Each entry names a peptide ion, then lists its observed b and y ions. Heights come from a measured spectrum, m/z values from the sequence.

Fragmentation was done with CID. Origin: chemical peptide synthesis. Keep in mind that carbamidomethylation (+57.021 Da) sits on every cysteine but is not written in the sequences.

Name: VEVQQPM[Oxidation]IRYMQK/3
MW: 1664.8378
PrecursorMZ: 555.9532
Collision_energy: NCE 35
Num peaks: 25
229.1183 13 b2
275.1714 1 y2
285.1412 1 y4^2
328.1867 3 b3
406.2119 1 y3
456.2453 2 b4
493.2515 2 y7^2
541.7779 18 y8^2
549.2922 2 b9^2
569.2752 1 y4
584.3038 2 b5
605.8072 13 y9^2
630.8239 1 b10^2
669.8365 17 y10^2
681.3566 1 b6
696.3441 1 b11^2
719.3707 100 y11^2
725.3763 1 y5
760.3734 1 b12^2
783.8920 13 y12^2
828.3920 1 b7
838.4604 1 y6
941.4761 1 b8
1082.5486 1 y8
1097.5771 1 b9

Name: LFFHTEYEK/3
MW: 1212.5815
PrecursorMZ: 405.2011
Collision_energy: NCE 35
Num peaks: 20
147.1128 1 y1
220.1130 1 y3^2
261.1598 15 b2
273.1472 1 b4^2
276.1554 1 y2
323.6710 1 b5^2
335.1581 1 y5^2
388.1923 1 b6^2
439.2187 2 y3
469.7240 4 b7^2
477.2218 100 y7^2
534.2453 1 b8^2
545.2871 1 b4
550.7560 32 y8^2
568.2613 1 y4
669.3090 3 y5
775.3774 1 b6
806.3679 1 y6
938.4407 1 b7
953.4363 1 y7

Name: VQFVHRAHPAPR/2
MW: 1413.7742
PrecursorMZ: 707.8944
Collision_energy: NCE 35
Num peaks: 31
228.1343 11 b2
272.1717 14 y2
343.2088 4 y3
375.2027 23 b3
384.2192 2 b6^2
402.7330 5 y7^2
419.7378 1 b7^2
440.2616 77 y4
471.2625 7 y8^2
474.2711 15 b4
488.2672 16 b8^2
520.7967 10 y9^2
536.7936 8 b9^2
572.3121 39 b10^2
577.3205 40 y5
594.3309 22 y10^2
611.3300 13 b5
620.8385 4 b11^2
648.3576 60 y6
658.3602 9 y11^2
767.4311 29 b6
804.4587 6 y7
838.4683 21 b7
941.5176 6 y8
975.5272 100 b8
1040.5861 1 y9
1072.5800 4 b9
1143.6171 46 b10
1187.6544 2 y10
1240.6698 15 b11
1315.7130 1 y11

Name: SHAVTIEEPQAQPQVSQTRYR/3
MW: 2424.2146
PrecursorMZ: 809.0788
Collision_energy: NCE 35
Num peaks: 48
225.0982 1 b2
296.1353 10 b3
298.1692 1 y4^2
305.1714 1 b6^2
338.1823 1 y2
362.1985 1 y5^2
395.2037 8 b4
405.7145 1 y6^2
434.2140 1 b8^2
455.2487 1 y7^2
494.2834 1 y3
496.2514 4 b5
519.2780 1 y8^2
567.8044 6 y9^2
582.2882 1 b11^2
595.3311 1 y4
609.3355 4 b6
667.3522 3 y11^2
694.8439 2 b13^2
723.3896 3 y5
731.3815 2 y12^2
738.3781 5 b7
758.8732 1 b14^2
779.9079 36 y13^2
844.4291 15 y14^2
867.4207 7 b8
908.9504 36 y15^2
909.4901 36 y7
964.4734 1 b9
965.4925 22 y16^2
966.4765 3 b18^2
1016.0164 82 y17^2
1037.5487 1 y8
1044.5271 1 b19^2
1065.5505 52 y18^2
1092.5320 6 b10
1101.0691 100 y19^2
1126.0587 1 b20^2
1134.6014 1 y9
1163.5691 1 b11
1169.5985 1 y20^2
1262.6600 1 y10
1291.6277 1 b12
1333.6971 1 y11
1461.7557 1 y12
1516.7390 1 b14
1615.8075 1 b15
1830.8981 1 b17